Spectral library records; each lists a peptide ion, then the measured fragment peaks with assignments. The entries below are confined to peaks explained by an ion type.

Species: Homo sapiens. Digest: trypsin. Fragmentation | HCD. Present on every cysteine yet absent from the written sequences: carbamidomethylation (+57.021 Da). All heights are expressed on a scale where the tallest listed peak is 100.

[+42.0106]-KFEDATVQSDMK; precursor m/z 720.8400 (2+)
101.072(12) (Q immonium),
101.108(3) (K immonium),
102.056(11) (E immonium),
104.053(8) (M immonium),
120.081(25) (F immonium),
129.102(100) (y1-H2O),
130.087(38) (y1-NH3),
143.118(10) (a1),
147.113(44) (y1),
171.114(22) (b1),
260.143(3) (y2-H2O),
278.153(27) (y2),
318.181(3) (b2),
331.124(7) (int(QSD)),
393.181(7) (y3),
429.214(8) (b3-H2O),
447.225(3) (b3),
480.210(15) (y4),
545.228(3) (b4-NH3),
562.255(3) (b4),
590.256(3) (y5-H2O),
591.250(6) (y5-NH3),
608.270(8) (y5),
707.344(9) (y6),
712.328(6) (precursor-NH3²⁺),
716.334(3) (b6-H2O),
717.308(7) (b6-NH3),
808.391(7) (y7),
833.410(3) (b7),
879.421(9) (y8),
994.455(13) (y9),
1105.480(3) (y10-H2O),
1123.504(16) (y10),
1163.526(3) (b10),
1270.569(14) (y11)
Conf.: 0.99

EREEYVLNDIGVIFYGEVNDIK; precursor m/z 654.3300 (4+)
102.055(12) (a1),
120.081(100) (F immonium),
129.102(32) (y1-H2O),
130.087(9) (y1-NH3),
136.076(94) (Y immonium),
143.118(8) (int(IG-CO)),
147.113(18) (y1),
171.113(8) (int(IG)),
185.165(8) (int(VL-CO)),
201.124(57) (int(DI-CO)),
202.082(6) (int(ND-CO)),
213.160(5) (int(VL)),
221.092(5) (int(YG)),
228.135(9) (int(LN)),
229.118(16) (int(DI)),
230.077(13) (int(ND)),
233.165(6) (int(IF-CO)),
260.197(15) (y2),
261.160(7) (int(IF)),
263.139(5) (int(YV)),
270.181(10) (int(IGV)),
286.139(9) (int(DIG)),
329.146(4) (int(VND)),
343.161(21) (int(LND)),
375.224(5) (y3),
385.208(5) (int(DIGV)),
400.183(7) (int(NDIG)),
469.236(6) (y8²⁺),
489.266(13) (y4),
544.235(16) (b4),
574.765(8) (b9²⁺),
588.336(17) (y5),
631.308(5) (b10²⁺),
659.815(7) (b11²⁺),
679.303(5) (a5),
707.299(41) (b5),
717.378(9) (y6),
774.399(69) (y7),
778.373(15) (a6),
806.368(61) (b6),
891.459(5) (a7),
919.450(16) (b7),
937.463(41) (y8),
1033.501(6) (b8),
1084.532(28) (y9),
1148.521(21) (b9),
1197.613(13) (y10),
1318.625(14) (b11),
1353.703(6) (y12),
1417.702(9) (b12)
Conf.: 0.99

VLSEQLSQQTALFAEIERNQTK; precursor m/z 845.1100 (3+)
101.071(49) (Q immonium),
102.055(17) (E immonium),
120.081(48) (F immonium),
129.102(64) (y1-H2O),
130.086(13) (y1-NH3),
147.112(22) (y1),
185.165(100) (a2),
213.159(46) (b2),
248.161(7) (y2),
282.181(14) (b3-H2O),
300.191(13) (b3),
327.128(12) (int(SEQ-H2O)),
345.140(40) (int(SEQ)),
458.224(13) (int(LSEQ)),
618.326(7) (y10²⁺),
646.365(15) (y5),
758.378(6) (y6-NH3),
760.901(14) (y13²⁺),
775.404(8) (y6),
816.421(14) (y14-NH3²⁺),
824.932(7) (y14²⁺),
888.490(24) (y7),
888.962(6) (y15²⁺),
932.481(29) (y16²⁺),
989.020(21) (y17²⁺),
1017.533(28) (y8),
1044.538(8) (y18-NH3²⁺),
1045.036(14) (y18-NH3²⁺+i),
1088.577(38) (y9),
1161.085(8) (y20²⁺),
1235.641(38) (y10),
1348.741(28) (y11),
1419.738(18) (y12),
1520.796(13) (y13)
Conf.: 0.99